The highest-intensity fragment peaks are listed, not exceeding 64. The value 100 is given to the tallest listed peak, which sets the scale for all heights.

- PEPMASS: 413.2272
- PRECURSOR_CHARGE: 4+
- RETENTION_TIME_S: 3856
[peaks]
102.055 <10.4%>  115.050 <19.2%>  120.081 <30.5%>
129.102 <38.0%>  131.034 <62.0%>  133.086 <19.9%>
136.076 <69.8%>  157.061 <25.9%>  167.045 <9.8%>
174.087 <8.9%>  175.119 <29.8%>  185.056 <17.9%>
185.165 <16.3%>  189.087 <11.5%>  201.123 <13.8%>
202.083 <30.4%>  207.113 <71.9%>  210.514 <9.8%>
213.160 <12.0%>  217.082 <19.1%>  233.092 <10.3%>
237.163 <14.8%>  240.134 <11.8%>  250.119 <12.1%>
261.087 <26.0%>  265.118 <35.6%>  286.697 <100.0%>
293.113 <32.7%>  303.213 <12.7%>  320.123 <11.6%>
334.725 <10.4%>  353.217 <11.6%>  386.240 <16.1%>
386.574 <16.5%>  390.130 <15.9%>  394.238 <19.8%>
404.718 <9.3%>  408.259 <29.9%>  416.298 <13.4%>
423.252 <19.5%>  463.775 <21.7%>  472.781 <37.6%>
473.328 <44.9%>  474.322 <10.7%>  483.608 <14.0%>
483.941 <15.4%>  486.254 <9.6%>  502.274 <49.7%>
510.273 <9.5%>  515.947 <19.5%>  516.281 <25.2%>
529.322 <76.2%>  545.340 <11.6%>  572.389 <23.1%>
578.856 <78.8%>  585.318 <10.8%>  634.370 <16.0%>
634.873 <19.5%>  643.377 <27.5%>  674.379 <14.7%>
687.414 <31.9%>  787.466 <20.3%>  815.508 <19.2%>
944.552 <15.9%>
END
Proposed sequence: SNYEVLEKDVGLKR
Confidence: very strong, 99%
Runners-up: none close
PTMs: none | Monoisotopic mass: 1648.8784 Da | Precursor mass error: +0.8 ppm | Matched intensity: 56% | Backbone bonds with an ion: 12 of 13 | Measured neutral mass: 1648.880 Da | Order not shown by the fragments: S1-N2
Assigned peaks:
102.055  E immonium
136.076  Y immonium
174.087  a2
175.119  y1
185.056  b2-NH3
185.165  int VL-CO
202.083  b2
213.160  int VL
237.163  y4++
265.118  int YE-CO
286.697  y5++
293.113  int YE
303.213  y2
353.217  y9+++
386.240  y10+++
386.574  y10+++ isotope
408.259  y7++
416.298  y3
463.775  y8-H2O++
472.781  y8++
483.608  y12+++
483.941  y12+++ isotope
486.254  int LEKD
529.322  y9++
572.389  y5
578.856  y10++
634.370  y11-H2O++
634.873  y11-H2O++ isotope
643.377  y11++
687.414  y6
815.508  y7
944.552  y8

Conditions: This sample is of Homo sapiens origin. Enzyme: trypsin. Fragmentation by HCD.